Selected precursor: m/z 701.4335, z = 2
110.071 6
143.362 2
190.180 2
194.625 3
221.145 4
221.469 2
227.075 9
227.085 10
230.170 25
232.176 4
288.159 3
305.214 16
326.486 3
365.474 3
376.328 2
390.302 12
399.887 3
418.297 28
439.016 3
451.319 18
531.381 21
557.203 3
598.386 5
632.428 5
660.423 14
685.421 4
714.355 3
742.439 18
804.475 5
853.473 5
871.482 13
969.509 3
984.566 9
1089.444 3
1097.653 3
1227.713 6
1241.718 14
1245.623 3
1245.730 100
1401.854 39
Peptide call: (tmtpro)-LIEGSFK(tmtpro), probability 99%
Monoisotopic mass: 1400.8524 Da | Bonds covered: 6 of 6 | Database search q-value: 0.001 | Order not fixed by the main ion series: none
Matched peaks: 305.214 = whole tag; 390.302 = a1; 418.297 = b1; 451.319 = y1; 531.381 = b2; 598.386 = y2; 632.428 = a3; 660.423 = b3; 685.421 = y3; 742.439 = y4; 804.475 = b5; 853.473 = y5-18; 871.482 = y5; 984.566 = y6; 1401.854 = p

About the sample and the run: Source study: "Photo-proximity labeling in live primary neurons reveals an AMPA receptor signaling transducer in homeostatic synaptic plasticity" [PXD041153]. Sample species: Rattus norvegicus. Photo-proximity labeling with antibody-conjugated flavin photocatalysts was used in live primary rat neurons to biotinylate and recover proteins near the GluA1 subunit of AMPA receptors. Enriched proteins were quantified by TMT multiplexed proteomics to find interactors, leading to a calcium sensor involved in homeostatic plasticity. Recorded for this sample: material: primary neurons. Cleaved with trypsin. What were the spectra measured on? Orbitrap Exploris 480. Fragment peaks have been charge-reduced to 1+ wherever their charge could be determined.